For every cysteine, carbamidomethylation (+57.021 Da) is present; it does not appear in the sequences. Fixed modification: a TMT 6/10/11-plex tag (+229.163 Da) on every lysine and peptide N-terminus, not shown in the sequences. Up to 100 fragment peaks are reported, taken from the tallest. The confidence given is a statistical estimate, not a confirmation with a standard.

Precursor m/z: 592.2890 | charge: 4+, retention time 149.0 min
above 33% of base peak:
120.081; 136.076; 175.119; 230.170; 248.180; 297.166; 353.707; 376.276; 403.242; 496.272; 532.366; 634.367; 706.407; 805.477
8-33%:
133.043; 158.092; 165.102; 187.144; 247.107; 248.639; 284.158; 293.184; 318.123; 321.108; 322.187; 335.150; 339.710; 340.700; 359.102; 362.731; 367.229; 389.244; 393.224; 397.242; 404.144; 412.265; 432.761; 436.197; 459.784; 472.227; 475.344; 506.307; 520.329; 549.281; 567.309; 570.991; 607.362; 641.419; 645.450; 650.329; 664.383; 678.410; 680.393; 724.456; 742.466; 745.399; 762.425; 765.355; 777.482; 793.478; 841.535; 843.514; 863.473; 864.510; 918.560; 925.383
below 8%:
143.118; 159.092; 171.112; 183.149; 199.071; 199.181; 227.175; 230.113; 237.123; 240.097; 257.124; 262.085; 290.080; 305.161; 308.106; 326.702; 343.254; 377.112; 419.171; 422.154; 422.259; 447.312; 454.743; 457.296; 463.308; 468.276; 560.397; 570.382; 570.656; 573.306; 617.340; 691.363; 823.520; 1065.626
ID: HEPLVLFCESCDTLTCR
Certainty: strong, 90%
Modified residues: only the fixed ones
Chemical formula: C97[13C]4H161N26[15N]O32S3
Theoretical neutral mass: 2365.1068 Da
Mass error: +8.5 ppm
Intensity explained: 41%
Bonds covered: 14 of 16
Protein: Transcription intermediary factor 1-beta (TRIM28, Q13263)
Protein's organism: Homo sapiens
Order taken from the database: C8-S10
Fragment annotation:
120.081 → Imm-F
133.043 → Imm-C(cam)
158.092 → y1-NH3
175.119 → y1
230.170 → whole tag
248.639 → b2^2
297.166 → b3^2
318.123 → y2-NH3
335.150 → y2
353.707 → b4^2
359.102 → int. CES-H2O
367.229 → b1
377.112 → int. CES
403.242 → b5^2
419.171 → y3-NH3
436.197 → y3
459.784 → b6^2
468.276 → a2
496.272 → b2
549.281 → y4
650.329 → y5
678.410 → a4
706.407 → b4
765.355 → y6
777.482 → a5
805.477 → b5
918.560 → b6
925.383 → y7
1065.626 → b7

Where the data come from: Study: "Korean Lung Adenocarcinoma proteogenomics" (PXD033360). Sample: Homo sapiens. The sample: material: lung tissue; clinical group: never-smoker lung adenocarcinoma without EGFR or ALK alteration; extract: tryptic peptides, high-pH reversed-phase fraction, global proteome; fraction: 11. Digest: trypsin. Setup: Q Exactive, HCD.